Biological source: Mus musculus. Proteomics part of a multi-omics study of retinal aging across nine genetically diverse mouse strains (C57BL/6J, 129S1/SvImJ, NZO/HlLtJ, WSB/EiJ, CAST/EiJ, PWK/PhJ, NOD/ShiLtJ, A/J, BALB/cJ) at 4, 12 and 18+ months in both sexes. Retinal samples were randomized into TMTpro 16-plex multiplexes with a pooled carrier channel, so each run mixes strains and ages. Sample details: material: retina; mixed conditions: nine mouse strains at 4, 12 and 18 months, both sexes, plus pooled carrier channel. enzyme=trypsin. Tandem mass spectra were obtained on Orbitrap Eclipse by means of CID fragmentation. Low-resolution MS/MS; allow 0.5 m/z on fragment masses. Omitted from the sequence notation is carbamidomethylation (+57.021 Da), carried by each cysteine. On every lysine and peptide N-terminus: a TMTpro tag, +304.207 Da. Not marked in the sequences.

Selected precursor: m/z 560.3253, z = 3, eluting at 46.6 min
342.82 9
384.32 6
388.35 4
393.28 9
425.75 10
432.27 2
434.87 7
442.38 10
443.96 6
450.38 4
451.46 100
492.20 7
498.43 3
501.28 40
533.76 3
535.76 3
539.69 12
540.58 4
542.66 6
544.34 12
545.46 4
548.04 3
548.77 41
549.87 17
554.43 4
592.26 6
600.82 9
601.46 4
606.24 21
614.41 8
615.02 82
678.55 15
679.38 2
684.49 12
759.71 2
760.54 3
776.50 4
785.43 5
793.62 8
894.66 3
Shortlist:
* HLETTDNIK (prob. 0.99)
Mods: only the fixed ones
Calculated mass: 1677.9547 Da
Precursor error: -0.4 ppm
Intensity explained: 63%
Cleavages seen: 6 of 8
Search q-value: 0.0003
Protein match: Retinal-specific phospholipid-transporting ATPase ABCA4 (Abca4, O35600)
Precursor neutral mass: 1677.954 Da
Order not fixed by the main ion series: L2-E3, N7-I8
Matched peaks: 451.46 -> y1, 615.02 -> b8++, 501.28 -> b6++, 606.24 -> b8-H2O++ or b8-NH3++, 678.55 -> y3, 684.49 -> b3, 442.38 -> b1, 393.28 -> b4++, 342.82 -> b3++, 793.62 -> y4, 443.96 -> b5++, 776.50 -> y4-NH3, 498.43 -> y6++, 894.66 -> y5, 679.38 -> y3 isotope